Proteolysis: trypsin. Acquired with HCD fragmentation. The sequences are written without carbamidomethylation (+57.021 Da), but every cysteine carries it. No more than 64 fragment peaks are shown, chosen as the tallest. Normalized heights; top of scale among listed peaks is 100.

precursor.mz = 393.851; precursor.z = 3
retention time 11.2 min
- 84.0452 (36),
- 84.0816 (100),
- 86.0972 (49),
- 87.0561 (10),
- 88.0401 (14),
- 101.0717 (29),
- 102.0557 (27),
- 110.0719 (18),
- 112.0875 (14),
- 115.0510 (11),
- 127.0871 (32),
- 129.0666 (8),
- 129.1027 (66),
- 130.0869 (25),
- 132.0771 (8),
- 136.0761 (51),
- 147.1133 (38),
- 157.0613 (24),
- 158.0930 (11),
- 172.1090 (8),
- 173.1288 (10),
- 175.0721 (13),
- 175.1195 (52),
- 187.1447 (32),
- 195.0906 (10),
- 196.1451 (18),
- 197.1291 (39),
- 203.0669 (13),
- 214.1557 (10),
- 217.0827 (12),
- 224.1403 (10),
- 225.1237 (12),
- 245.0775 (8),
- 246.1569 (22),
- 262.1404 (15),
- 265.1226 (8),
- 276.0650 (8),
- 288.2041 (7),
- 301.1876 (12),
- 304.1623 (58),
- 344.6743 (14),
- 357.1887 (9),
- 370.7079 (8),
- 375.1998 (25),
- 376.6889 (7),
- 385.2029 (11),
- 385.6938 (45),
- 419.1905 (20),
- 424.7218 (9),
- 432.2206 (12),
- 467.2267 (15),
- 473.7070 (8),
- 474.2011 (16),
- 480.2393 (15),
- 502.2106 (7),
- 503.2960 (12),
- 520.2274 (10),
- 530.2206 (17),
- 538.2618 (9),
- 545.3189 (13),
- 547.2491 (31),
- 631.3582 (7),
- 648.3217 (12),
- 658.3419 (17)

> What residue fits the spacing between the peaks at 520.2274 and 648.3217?
The interval measures 128.0943 and matches lysine (K), residue mass 128.0950.

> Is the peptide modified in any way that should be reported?
No, nothing to report.

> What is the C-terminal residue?
Lysine (K)

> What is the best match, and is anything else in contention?
1. SDESIKEEDK [confident, 99%]

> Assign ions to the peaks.
y1 = 147.1133 | y2 = 262.1404 | y4 = 520.2274 | y5 = 648.3217 | y7++ = 424.7218 | b2 = 203.0669 | y1-H2O = 129.1027 | y1-NH3 = 130.0869 | y4-H2O = 502.2106 | y8-H2O++ = 480.2393 | a2 = 175.0721 | imm. E-H2O = 84.0452 | imm. K-NH3 = 84.0816 | imm. L/I = 86.0972 | imm. D = 88.0401 | imm. E = 102.0557

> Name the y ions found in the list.
y1, y2, y4, y5 and y7.